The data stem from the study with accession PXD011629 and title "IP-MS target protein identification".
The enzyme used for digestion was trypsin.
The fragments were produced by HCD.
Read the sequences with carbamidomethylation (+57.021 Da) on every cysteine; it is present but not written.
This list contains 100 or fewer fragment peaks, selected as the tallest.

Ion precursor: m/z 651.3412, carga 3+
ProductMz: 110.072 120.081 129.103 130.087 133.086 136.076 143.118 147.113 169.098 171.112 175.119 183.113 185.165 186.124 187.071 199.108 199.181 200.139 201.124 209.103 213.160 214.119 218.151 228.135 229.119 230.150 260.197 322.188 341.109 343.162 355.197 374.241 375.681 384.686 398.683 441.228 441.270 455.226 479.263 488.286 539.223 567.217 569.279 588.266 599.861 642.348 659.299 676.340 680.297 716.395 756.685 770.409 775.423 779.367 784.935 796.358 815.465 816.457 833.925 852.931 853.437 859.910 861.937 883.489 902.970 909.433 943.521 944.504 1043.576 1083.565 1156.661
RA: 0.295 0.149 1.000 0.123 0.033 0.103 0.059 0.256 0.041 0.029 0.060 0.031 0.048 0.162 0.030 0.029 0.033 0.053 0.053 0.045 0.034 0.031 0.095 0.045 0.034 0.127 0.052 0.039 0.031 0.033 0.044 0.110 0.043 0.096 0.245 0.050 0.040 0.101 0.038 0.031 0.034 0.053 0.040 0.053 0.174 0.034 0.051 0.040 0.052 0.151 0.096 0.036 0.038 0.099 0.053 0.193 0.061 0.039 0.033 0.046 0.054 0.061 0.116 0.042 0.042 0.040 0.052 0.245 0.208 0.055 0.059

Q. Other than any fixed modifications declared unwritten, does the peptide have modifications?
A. Yes, modified as follows: deamidation on N12.

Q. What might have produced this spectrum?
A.
  TKENDAHLVEVN(+0.98)LNNIK - 85%
  TKENDAHLVEVNLN(+0.98)NIK - 10%

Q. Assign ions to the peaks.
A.
m/z 110.072: H immonium
m/z 129.103: y_1-H2O
m/z 130.087: y_1-NH3
m/z 147.113: y_1
m/z 185.165: LV-CO internal
m/z 187.071: DA internal
m/z 200.139: LN-CO internal
m/z 201.124: VE-CO internal
m/z 209.103: AH internal
m/z 213.160: LV internal
m/z 228.135: LN internal
m/z 229.119: VE internal
m/z 230.150: b_2
m/z 260.197: y_2
m/z 322.188: AHL internal
m/z 343.162: N(+0.98)LN internal
m/z 374.241: y_3
m/z 398.683: b_7++
m/z 441.270: LVEV internal
m/z 455.226: b_8++
m/z 479.263: HLVE internal
m/z 488.286: y_4
m/z 569.279: b_10++
m/z 588.266: b_5
m/z 659.299: b_6
m/z 716.395: y_6
m/z 796.358: b_7
m/z 815.465: y_7
m/z 852.931: y_15-H2O++
m/z 853.437: y_15-H2O++ M+1
m/z 861.937: y_15++
m/z 944.504: y_8
m/z 1043.576: y_9
m/z 1156.661: y_10